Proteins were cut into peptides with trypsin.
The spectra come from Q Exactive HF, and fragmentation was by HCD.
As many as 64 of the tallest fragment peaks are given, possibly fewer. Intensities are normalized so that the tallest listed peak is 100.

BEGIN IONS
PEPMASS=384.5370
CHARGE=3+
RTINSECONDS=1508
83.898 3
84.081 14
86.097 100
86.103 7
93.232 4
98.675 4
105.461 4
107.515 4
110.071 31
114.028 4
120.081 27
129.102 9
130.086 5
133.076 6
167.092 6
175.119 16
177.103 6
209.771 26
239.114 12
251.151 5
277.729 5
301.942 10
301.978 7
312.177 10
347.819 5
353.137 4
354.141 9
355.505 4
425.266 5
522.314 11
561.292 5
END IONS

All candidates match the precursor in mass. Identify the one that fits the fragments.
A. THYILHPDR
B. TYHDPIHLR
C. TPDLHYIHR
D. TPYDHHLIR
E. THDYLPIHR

E. Matched ions (b and y): 2 for A, 2 for B, 3 for C, 1 for D and 6 for E.

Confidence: almost certain, 99%
Ions assigned:
86.097 → immonium L/I
110.071 → immonium H
175.119 → y1
239.114 → b2
251.151 → IH internal
312.177 → y2
354.141 → b3
425.266 → y3
522.314 → y4